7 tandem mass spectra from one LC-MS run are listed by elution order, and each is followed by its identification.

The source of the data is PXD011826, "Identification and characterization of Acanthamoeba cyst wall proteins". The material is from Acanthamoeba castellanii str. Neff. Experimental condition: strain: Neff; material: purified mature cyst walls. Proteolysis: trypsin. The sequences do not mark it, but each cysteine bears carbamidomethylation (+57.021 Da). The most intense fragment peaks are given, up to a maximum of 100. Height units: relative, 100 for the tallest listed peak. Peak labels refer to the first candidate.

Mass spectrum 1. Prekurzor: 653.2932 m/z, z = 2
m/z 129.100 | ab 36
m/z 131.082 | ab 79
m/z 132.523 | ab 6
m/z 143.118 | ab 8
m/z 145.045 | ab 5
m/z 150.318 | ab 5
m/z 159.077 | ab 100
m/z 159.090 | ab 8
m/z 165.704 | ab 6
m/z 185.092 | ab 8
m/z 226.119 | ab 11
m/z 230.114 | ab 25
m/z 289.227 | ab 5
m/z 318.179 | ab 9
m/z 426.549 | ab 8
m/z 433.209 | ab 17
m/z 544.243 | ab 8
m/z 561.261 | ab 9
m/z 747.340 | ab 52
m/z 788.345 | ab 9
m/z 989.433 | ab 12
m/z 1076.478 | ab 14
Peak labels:
318.18: y3
433.21: y4
561.26: y5
747.34: y6
989.43: y9
1076.48: y10
159.08: b2
230.11: b3
544.24: y5-NH3
131.08: a2
159.09: immonium W
Possible sequences:
1) SAASGGQWQDGNK (prob. 98%)
Modified residues: none
Molecular formula: C53H80N18O21
Calculated mass: 1304.5745 Da
Matched intensity: 76%
Order not shown by the fragments: S1-A2, G5-Q7, G11-K13

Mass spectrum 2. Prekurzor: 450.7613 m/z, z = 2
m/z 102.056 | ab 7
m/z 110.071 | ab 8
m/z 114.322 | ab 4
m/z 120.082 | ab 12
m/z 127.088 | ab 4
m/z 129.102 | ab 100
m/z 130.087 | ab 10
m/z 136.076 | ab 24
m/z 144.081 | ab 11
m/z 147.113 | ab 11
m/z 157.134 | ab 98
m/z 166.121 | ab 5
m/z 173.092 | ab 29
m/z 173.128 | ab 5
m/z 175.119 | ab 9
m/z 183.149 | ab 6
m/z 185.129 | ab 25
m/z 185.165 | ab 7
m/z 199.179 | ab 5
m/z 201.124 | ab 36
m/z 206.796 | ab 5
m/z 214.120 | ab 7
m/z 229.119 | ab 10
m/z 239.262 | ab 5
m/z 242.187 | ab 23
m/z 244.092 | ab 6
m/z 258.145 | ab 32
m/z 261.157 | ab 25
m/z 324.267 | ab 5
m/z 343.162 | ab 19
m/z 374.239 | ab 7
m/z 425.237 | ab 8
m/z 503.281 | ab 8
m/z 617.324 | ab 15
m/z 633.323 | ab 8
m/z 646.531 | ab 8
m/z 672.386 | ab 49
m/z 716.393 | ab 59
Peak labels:
147.11: y1
261.16: y2
374.24: y3
503.28: y4
617.32: y5
716.39: y6
185.13: b2
129.10: y1-H2O
130.09: y1-NH3
157.13: a2
343.16: internal VNE
102.06: immonium E
Possible sequences:
1) AIVNEINK (prob. 98%)
Modified residues: none
Molecular formula: C39H69N11O13
Calculated mass: 899.5076 Da
Matched intensity: 54%
Protein's organism: Acanthamoeba castellanii
Order not shown by the fragments: A1-I2

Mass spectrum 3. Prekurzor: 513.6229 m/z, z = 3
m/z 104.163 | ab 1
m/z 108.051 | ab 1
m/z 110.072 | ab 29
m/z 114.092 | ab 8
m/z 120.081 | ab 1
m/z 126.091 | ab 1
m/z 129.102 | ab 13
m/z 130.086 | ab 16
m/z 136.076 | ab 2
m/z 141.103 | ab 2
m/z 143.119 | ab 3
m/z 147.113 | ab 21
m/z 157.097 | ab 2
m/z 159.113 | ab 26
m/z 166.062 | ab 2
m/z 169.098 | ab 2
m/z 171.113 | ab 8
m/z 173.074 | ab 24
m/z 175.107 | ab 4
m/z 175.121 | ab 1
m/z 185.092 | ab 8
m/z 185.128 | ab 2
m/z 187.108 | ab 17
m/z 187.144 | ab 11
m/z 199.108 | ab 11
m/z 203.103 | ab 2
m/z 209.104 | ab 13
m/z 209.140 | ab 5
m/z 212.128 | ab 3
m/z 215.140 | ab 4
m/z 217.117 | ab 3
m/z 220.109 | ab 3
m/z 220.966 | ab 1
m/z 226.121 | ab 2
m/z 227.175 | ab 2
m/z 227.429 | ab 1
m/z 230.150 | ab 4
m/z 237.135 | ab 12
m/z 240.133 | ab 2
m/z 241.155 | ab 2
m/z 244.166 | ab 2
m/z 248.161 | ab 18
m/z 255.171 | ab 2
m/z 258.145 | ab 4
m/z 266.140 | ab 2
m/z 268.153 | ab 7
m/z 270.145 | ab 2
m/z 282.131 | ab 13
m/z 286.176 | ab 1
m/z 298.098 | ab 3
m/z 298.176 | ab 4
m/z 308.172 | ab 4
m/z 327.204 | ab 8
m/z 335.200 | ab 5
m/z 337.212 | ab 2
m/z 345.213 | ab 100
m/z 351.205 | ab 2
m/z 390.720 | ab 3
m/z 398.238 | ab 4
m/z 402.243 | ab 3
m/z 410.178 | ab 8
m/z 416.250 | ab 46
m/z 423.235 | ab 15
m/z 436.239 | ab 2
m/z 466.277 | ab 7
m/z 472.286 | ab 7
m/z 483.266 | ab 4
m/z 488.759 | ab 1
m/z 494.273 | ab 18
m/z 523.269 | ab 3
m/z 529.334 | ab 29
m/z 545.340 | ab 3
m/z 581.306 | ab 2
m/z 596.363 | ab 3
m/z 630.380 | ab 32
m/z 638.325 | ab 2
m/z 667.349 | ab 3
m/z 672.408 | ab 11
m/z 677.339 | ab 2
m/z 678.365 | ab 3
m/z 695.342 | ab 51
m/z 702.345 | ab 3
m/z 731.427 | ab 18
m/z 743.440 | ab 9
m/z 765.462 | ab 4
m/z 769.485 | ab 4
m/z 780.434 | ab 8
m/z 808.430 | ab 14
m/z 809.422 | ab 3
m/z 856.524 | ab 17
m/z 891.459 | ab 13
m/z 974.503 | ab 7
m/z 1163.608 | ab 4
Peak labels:
147.11: y1
248.16: y2
345.21: y3
416.25: y4
529.33: y5
630.38: y6
731.43: y7
187.11: b2
286.18: b3
423.24: b4
494.27: b5
581.31: b6
638.33: b7
695.34: b8
808.43: b9
129.10: y1-H2O
130.09: y1-NH3
230.15: y2-H2O
327.20: y3-H2O
398.24: y4-H2O
169.10: b2-H2O
677.34: b8-H2O
891.46: b10-H2O
159.11: a2
466.28: a5
667.35: a8
780.43: a9
143.12: internal GL-CO
171.11: internal GL
175.11: internal TT-CO
185.09: internal TT-H2O
185.13: internal LA
187.14: internal LT-CO
199.11: internal PT
203.10: internal TT
209.10: internal HA
209.14: internal VH-CO
215.14: internal LT
237.14: internal VH
270.15: internal APT
308.17: internal VHA
110.07: immonium H
Possible sequences:
1) SVVHASGGLTTLAPTK (prob. 99%)
Modified residues: none
Molecular formula: C67H115N19O22
Calculated mass: 1537.8464 Da
Matched intensity: 74%
Protein's organism: Acanthamoeba castellanii
Order not shown by the fragments: S1-V2

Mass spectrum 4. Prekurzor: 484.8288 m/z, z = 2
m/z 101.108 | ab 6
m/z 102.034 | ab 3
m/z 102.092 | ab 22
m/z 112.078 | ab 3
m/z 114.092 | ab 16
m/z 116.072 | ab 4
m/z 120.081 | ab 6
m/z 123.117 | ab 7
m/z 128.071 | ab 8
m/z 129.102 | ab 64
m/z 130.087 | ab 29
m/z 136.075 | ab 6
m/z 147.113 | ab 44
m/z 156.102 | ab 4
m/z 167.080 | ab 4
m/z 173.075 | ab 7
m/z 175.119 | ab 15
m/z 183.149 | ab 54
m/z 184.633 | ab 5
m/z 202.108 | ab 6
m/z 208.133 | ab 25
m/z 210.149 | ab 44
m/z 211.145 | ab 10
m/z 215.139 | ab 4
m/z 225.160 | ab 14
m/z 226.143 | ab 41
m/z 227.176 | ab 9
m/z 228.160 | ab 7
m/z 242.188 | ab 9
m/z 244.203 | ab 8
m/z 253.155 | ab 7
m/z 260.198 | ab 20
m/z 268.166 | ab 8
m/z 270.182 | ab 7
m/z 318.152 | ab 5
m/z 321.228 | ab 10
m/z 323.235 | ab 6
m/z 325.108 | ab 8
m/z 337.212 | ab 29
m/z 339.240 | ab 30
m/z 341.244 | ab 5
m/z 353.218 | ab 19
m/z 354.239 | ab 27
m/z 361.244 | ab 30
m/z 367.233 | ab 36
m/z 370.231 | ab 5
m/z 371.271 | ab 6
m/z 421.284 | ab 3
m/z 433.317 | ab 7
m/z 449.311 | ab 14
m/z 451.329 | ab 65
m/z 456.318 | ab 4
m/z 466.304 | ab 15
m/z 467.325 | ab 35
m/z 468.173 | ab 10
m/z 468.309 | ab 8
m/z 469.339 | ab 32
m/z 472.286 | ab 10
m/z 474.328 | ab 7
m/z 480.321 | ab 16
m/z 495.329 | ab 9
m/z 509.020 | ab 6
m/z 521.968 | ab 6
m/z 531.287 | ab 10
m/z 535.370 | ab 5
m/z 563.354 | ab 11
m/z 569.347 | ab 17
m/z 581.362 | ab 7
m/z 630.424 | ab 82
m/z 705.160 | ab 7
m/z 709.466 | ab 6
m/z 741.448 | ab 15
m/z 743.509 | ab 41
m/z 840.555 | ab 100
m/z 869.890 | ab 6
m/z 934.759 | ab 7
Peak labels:
147.11: y1
260.20: y2
361.24: y3
474.33: y4
630.42: y6
743.51: y7
840.56: y8
339.24: b3
495.33: b5
709.47: b7
129.10: y1-H2O
130.09: y1-NH3
242.19: y2-H2O
456.32: y4-H2O
321.23: b3-H2O
101.11: a1
268.17: internal PIG
270.18: internal IGV
367.23: internal PIGV
480.32: internal PIGVI
Possible sequences:
1) KPIGVITLK (prob. 95%)
Modified residues: none
Molecular formula: C46H85N11O11
Calculated mass: 967.6430 Da
Matched intensity: 43%
Protein's organism: Acanthamoeba castellanii
Order not shown by the fragments: G4-V5

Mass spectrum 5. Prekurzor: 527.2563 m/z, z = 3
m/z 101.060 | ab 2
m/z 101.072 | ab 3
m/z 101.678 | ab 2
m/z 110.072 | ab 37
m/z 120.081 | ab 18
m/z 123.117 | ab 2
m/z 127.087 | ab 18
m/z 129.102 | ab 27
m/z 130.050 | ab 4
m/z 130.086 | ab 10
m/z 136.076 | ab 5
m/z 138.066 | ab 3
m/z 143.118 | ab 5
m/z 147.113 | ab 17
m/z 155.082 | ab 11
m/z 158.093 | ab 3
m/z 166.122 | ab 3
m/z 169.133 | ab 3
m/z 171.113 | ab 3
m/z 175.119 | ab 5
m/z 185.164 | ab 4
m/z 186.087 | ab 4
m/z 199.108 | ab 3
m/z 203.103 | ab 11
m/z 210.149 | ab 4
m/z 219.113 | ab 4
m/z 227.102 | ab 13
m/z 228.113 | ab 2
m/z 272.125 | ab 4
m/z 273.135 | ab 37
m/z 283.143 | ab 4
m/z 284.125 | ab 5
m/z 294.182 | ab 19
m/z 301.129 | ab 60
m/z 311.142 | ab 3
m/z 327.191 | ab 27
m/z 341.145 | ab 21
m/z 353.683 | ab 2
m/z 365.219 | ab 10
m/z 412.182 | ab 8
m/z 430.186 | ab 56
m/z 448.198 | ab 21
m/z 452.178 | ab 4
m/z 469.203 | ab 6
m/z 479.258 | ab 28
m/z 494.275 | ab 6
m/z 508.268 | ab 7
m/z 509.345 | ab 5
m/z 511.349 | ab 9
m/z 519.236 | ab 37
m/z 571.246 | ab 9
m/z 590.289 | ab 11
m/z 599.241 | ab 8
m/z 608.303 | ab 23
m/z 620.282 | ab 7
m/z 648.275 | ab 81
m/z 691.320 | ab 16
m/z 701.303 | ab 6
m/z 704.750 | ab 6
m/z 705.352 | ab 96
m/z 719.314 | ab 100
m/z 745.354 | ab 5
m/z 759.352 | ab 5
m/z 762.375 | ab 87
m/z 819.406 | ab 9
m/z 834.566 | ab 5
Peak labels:
147.11: y1
294.18: y2
365.22: y3
479.26: y4
608.30: y5
705.35: y6
762.38: y7
301.13: b2
448.20: b3
519.24: b4
648.28: b5
719.31: b6
129.10: y1-H2O
130.09: y1-NH3
590.29: y5-H2O
745.35: y7-NH3
430.19: b3-H2O
701.30: b6-H2O
273.14: a2
620.28: a5
691.32: a6
127.09: internal GP-CO
143.12: internal AV-CO
155.08: internal GP
158.09: internal NA-CO
171.11: internal AV
186.09: internal NA
199.11: internal PE-CO
219.11: internal FA
227.10: internal PE
272.13: internal AEA
284.13: internal GPE
341.15: internal PEN
412.18: internal PENA
110.07: immonium H
120.08: immonium F
136.08: immonium Y
Possible sequences:
1) HYFAEAVGPENAFK (prob. 99%)
Modified residues: none
Molecular formula: C74H102N18O21
Calculated mass: 1578.7467 Da
Matched intensity: 85%
Protein's organism: Acanthamoeba castellanii
Order not shown by the fragments: H1-Y2

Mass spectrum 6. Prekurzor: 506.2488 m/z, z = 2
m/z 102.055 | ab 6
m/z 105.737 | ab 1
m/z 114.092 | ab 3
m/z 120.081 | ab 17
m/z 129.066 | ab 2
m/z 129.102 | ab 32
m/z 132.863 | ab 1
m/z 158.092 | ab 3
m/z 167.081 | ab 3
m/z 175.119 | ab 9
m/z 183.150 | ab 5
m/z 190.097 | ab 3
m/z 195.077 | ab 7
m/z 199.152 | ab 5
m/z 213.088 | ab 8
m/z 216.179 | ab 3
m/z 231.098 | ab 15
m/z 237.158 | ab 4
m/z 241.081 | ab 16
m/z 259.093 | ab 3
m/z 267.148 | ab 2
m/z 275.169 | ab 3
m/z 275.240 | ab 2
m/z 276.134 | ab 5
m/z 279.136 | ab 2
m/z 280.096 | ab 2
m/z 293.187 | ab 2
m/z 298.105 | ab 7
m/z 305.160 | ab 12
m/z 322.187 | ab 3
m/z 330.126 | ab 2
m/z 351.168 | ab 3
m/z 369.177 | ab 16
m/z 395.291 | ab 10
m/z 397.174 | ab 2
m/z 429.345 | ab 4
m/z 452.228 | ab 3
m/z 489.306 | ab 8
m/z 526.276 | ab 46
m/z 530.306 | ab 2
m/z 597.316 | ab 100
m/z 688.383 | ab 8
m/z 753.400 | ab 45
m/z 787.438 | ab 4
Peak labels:
175.12: y1
322.19: y2
526.28: y4
597.32: y5
753.40: y7
259.09: b2
158.09: y1-NH3
305.16: y2-NH3
452.23: y3-NH3
241.08: b2-H2O
298.11: b3-H2O
397.17: b4-H2O
102.06: a1
231.10: a2
129.07: internal AG
276.13: internal AGF
120.08: immonium F
Possible sequences:
1) EEGVAGFFR (prob. 90%)
Modified residues: none
Molecular formula: C46H66N12O14
Calculated mass: 1010.4821 Da
Matched intensity: 67%
Protein's organism: Acanthamoeba castellanii
Order not shown by the fragments: G3-V4, G6-F7

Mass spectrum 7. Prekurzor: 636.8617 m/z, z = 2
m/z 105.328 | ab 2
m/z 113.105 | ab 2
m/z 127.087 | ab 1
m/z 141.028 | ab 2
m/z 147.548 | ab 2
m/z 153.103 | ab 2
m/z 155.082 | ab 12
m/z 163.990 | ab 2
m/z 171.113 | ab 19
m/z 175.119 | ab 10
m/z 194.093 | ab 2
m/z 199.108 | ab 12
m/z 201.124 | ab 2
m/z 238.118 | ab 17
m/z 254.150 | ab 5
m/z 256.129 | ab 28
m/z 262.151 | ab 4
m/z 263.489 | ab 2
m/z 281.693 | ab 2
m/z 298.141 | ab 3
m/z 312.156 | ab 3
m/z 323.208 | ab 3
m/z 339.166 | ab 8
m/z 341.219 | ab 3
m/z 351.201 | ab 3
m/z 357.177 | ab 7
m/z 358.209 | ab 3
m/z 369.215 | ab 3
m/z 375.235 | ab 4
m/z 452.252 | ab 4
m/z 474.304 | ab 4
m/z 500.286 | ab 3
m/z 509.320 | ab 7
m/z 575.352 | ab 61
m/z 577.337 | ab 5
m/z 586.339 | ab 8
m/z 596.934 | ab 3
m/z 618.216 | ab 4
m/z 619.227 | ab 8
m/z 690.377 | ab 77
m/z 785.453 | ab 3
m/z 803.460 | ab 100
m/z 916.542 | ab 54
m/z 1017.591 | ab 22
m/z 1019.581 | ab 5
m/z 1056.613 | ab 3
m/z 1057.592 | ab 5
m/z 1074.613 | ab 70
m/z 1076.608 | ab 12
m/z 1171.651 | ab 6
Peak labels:
175.12: y1
262.15: y2
375.24: y3
474.30: y4
575.35: y5
690.38: y6
803.46: y7
916.54: y8
1017.59: y9
1074.61: y10
1171.65: y11
586.34: y11^2
199.11: b2
256.13: b3
357.18: b4
358.21: y3-NH3
785.45: y7-H2O
1056.61: y10-H2O
1057.59: y10-NH3
577.34: y11-H2O^2
238.12: b3-H2O
339.17: b4-H2O
452.25: b5-H2O
171.11: a2
127.09: internal PG-CO
155.08: internal PG
201.12: internal TV
369.22: internal PGTL
Possible sequences:
1) TPGTLLDTVLSR (prob. 99%)
Modified residues: none
Molecular formula: C55H97N15O19
Calculated mass: 1271.7085 Da
Matched intensity: 88%
Order not shown by the fragments: none